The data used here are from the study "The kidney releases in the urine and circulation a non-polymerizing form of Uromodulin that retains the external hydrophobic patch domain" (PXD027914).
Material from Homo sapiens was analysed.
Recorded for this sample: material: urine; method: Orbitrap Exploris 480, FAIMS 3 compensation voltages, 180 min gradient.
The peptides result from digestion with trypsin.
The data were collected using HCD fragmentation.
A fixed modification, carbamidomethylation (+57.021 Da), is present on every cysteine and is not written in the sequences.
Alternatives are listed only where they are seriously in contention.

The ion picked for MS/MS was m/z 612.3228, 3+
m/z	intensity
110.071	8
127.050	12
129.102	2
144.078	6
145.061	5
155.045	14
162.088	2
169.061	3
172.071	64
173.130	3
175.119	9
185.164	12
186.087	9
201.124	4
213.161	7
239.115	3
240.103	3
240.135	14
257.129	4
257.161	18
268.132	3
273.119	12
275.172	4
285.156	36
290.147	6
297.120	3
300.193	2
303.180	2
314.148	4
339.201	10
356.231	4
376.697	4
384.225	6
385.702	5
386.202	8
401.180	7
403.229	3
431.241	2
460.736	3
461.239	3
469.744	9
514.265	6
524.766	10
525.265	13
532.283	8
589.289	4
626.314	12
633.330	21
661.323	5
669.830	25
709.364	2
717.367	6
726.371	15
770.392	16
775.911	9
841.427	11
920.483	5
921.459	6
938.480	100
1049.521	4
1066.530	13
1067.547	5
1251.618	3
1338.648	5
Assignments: {"y1 +R": 175.119, "y2 +Q": 303.180, "y3 +Q": 431.241, "y4 +T": 532.283, "y5 +T": 633.330, "y6 +H": 770.392, "y6²⁺": 385.702, "y7 +A": 841.427, "y8 +P": 938.480, "y8²⁺": 469.744, "y9 +Q": 1066.530, "y11 +GQ": 1251.618, "y11²⁺": 626.314, "y12 +S": 1338.648, "y12²⁺": 669.830, "y13²⁺ +L": 726.371, "y14²⁺ +V": 775.911, "b2 +GN": 172.071, "b3 +I": 285.156, "b4 +V": 384.225, "y6-H2O²⁺": 376.697, "y8-NH3": 921.459, "y8-H2O²⁺": 460.736, "y9-NH3": 1049.521, "y9-H2O²⁺": 524.766, "y9-NH3²⁺": 525.265, "y10-NH3²⁺": 589.289, "y12-NH3²⁺": 661.323, "y13-H2O²⁺": 717.367, "b2-NH3": 155.045, "b3-NH3": 268.132, "a2": 144.078, "a3": 257.161, "a4": 356.231, "int SG-H2O": 127.050, "int SG": 145.061, "int LS-CO": 173.130, "int IV-CO": 185.164, "int GQ": 186.087, "int LS": 201.124, "int IV": 213.161, "int HT": 239.115, "int SGQ": 273.119, "int VLS": 300.193, "int GQQ": 314.148, "int LSGQ": 386.202, "int SGQQ": 401.180, "H immonium": 110.071, "y8-H2O²⁺ 13C": 461.239}
Candidates, best first:
1) GNIVLSGQQPAHTTQQR (firm)
Modified residues: none
Mass error: +1.1 ppm
Cleavages seen: 14 of 16
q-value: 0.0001
Residues the ladder does not order: G1-N2, G7-Q8